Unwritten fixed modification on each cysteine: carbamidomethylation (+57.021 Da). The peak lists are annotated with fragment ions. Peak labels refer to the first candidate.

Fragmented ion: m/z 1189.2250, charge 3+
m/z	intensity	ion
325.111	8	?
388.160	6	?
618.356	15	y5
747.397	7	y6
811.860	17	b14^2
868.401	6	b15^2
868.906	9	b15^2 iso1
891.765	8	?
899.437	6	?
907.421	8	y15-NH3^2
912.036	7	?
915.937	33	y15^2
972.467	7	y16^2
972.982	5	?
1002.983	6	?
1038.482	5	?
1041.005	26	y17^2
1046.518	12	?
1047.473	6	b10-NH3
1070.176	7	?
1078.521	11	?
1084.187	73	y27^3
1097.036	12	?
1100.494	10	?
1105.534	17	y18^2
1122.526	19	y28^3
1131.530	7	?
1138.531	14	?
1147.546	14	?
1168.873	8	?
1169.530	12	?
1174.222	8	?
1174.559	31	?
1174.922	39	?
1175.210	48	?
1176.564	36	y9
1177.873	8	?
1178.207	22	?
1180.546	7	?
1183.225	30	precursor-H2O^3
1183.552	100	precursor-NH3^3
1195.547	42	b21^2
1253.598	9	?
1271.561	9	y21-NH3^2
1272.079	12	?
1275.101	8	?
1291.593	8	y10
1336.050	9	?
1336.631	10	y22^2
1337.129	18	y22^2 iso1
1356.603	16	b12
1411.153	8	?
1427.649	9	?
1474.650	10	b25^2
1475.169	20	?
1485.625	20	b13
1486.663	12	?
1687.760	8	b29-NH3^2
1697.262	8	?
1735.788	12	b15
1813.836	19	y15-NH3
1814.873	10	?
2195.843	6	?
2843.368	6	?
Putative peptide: AEDAYTSRLGYEEHIPGQTRDWNEELQTTR (probable, 90%)
Theoretical neutral mass: 3564.6506 Da | Cleavages seen: 11 of 29 | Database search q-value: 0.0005 | Observed mass: 3564.653 Da | Order not fixed by the main ion series: A1-E2, A4-R8, L9-E12, P16-R20, W22-E24, L26-R30

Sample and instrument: Species in the dataset: Homo sapiens and Mus musculus. Proteolytic enzyme: trypsin. MS instrument: Q Exactive.